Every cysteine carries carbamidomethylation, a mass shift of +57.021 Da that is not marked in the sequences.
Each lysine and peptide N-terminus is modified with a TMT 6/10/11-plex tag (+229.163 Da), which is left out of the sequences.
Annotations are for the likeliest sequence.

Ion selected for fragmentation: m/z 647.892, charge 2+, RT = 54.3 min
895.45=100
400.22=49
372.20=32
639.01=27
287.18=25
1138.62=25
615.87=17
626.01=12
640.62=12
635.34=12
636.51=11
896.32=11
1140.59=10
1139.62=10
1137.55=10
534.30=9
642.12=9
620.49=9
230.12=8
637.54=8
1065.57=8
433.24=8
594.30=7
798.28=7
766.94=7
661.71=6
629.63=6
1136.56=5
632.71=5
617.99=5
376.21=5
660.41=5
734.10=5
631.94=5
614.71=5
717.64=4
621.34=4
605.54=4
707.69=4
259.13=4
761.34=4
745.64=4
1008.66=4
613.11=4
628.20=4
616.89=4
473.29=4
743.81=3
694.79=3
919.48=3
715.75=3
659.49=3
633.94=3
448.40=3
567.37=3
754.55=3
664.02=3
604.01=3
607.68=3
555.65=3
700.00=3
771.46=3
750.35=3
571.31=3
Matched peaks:
| m/z | ion |
|---|---|
| 376.21 | y1 +K |
| 433.24 | y2 +G |
| 534.30 | y3 +T |
| 635.34 | y4 +T |
| 895.45 | y6 +PY |
| 1008.66 | y7 +L |
| 287.18 | b1 +G |
| 400.22 | b2 +L |
| 660.41 | b4 +PY |
| 761.34 | b5 +T |
| 919.48 | b7 +TG |
| 259.13 | a1 |
| 372.20 | a2 |
| 639.01 | parent-H2O^2 |
| 896.32 | y6 M+1 |
Proposed sequence: GLPYTTGK - 99%
Modifications: only the fixed ones
Chemical formula: C54[13C]8H101N11[15N]2O16
Theoretical neutral mass: 1293.7698 Da
Matched intensity: 50%
Bond coverage: 6 of 7
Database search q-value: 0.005
Protein: Elastin (ELN, P15502)
Location: 218-225
Taxon: Homo sapiens
Specificity: one end was not made by the enzyme

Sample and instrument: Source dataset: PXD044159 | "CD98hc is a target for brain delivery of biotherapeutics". The sample was sourced from Homo sapiens. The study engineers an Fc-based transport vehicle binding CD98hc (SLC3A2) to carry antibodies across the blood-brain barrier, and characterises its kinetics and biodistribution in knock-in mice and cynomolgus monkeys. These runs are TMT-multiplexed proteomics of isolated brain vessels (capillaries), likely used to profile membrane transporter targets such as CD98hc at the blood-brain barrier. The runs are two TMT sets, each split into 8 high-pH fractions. Digest: trypsin. Setup: Orbitrap Fusion, CID. MS2 resolution: low (0.5 m/z tolerance).